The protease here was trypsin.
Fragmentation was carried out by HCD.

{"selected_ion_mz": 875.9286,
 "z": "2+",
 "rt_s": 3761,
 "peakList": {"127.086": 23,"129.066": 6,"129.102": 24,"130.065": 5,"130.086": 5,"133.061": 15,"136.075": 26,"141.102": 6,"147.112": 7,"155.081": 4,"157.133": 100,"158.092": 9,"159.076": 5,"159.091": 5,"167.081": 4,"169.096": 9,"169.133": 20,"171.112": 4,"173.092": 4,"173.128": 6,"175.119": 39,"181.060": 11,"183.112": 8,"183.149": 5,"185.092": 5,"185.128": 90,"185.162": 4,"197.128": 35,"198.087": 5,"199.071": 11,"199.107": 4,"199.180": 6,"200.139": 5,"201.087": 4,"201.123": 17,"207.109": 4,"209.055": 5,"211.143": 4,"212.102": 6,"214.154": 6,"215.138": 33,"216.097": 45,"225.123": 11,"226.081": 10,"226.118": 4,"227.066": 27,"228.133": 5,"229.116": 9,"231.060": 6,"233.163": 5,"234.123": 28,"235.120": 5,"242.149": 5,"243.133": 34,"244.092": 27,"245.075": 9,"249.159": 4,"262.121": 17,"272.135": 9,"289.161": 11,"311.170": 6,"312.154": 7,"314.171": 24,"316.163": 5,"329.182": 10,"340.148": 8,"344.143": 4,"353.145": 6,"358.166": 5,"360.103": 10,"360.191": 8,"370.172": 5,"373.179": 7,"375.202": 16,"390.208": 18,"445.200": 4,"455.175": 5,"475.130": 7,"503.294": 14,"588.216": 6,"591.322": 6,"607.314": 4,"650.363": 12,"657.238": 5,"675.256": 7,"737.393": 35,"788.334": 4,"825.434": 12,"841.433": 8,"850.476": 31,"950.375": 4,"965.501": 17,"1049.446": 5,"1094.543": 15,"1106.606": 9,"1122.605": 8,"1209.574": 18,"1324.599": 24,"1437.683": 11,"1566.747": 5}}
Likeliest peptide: ALELDDEDISFLTNR (confidence 99%)
Modifications: none; Formula: C75H119N19O29; Theoretical neutral mass: 1749.8421 Da; Mass error: +0.3 ppm; Intensity explained: 41%; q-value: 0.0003; Neutral mass: 1749.843 Da; Residues the ladder does not order: A1-L2
Labelled peaks:
a2 157.133
y1-NH3 158.092
y1 175.119
b2 185.128
y2-NH3 272.135
y2 289.161
int(LTN-H2O) 311.170
b3 314.171
int(LTN) 329.182
int(LDD) 344.143
int(DDE) 360.103
y3-NH3 373.179
y3 390.208
int(DDED) 475.130
y4 503.294
y5 650.363
y6 737.393
y7 850.476
y8 965.501
y9 1094.543
y10 1209.574
y11 1324.599
y12 1437.683